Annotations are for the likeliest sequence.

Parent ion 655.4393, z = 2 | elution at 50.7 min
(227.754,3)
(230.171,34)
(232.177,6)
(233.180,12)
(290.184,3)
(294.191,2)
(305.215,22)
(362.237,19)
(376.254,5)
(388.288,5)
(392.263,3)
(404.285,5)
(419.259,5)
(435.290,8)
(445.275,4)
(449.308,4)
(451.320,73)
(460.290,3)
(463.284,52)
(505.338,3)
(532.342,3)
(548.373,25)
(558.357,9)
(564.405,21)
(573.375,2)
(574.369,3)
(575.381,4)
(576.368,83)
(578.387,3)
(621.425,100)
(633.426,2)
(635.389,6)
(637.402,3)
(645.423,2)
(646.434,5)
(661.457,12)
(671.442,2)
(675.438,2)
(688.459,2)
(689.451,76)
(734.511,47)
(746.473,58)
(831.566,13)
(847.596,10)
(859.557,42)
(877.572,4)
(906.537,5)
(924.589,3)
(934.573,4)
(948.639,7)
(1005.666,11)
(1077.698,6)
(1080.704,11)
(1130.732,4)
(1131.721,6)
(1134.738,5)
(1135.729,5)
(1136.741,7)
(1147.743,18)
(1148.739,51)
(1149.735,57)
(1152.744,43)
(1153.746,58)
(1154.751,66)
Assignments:
305.215 → intact tag
362.237 → b1
435.290 → a2
445.275 → b2-H2O
451.320 → y1
463.284 → b2
548.373 → a3
558.357 → b3-H2O
564.405 → y2
576.368 → b3
621.425 → y3
646.434 → parent-H2O++
661.457 → a4
671.442 → b4-H2O
689.451 → b4
734.511 → y4
746.473 → b5
831.566 → a6
847.596 → y5
859.557 → b6
948.639 → y6
Proposed sequence: [+304.2071]-GTIIGIK[+304.2071]
Match confidence: low
Could also be: [+304.2071]-GTLLGLK[+304.2071] [low]
The sequence fits with Ile and with Leu.

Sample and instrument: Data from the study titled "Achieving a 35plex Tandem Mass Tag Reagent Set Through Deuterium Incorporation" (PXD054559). Source organism: Homo sapiens. The peptides come from proteins digested with trypsin. Ion dissociation was performed by HCD.